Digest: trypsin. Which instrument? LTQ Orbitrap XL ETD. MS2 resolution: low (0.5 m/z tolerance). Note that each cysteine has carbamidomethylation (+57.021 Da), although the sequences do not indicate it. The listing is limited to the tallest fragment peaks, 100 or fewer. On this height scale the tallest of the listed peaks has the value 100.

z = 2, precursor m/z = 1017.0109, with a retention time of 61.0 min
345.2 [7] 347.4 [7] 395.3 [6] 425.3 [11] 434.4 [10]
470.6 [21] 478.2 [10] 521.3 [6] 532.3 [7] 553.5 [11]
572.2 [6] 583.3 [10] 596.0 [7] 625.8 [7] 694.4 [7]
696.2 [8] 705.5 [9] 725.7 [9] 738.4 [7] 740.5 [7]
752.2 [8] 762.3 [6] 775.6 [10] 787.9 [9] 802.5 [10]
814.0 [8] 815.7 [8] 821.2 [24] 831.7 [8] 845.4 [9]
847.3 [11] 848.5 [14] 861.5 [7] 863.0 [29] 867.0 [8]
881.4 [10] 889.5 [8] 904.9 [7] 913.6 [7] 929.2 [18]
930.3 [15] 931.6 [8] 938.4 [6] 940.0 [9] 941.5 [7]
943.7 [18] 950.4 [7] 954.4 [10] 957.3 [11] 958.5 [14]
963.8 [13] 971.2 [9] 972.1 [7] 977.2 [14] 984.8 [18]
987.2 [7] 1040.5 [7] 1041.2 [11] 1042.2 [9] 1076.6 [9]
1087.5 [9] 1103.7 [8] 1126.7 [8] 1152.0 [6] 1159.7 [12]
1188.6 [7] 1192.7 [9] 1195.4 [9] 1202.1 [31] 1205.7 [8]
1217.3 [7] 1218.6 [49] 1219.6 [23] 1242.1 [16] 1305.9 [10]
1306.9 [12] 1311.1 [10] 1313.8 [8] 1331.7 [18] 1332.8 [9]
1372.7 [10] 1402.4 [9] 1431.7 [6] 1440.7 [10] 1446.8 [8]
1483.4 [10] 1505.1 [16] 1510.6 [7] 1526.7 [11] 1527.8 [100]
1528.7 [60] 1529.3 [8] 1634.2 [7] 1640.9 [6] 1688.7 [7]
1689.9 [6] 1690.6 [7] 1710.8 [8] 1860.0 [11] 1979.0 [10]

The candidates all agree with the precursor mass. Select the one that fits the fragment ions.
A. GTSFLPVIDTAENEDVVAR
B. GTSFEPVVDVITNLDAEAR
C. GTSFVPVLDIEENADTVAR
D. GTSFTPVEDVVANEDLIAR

A fits best.

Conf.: 99%
Labelled peaks: 1527.8 = y14; 1528.7 = y14 iso1; 1218.6 = y11; 821.2 = y15(2+); 1219.6 = y11 iso1; 1331.7 = y12; 802.5 = y7; 478.2 = a5; 1332.8 = y12 iso1; 1103.7 = y10; 931.6 = y8; 1688.7 = b16; 345.2 = y3; 1640.9 = y15; 1689.9 = b16 iso1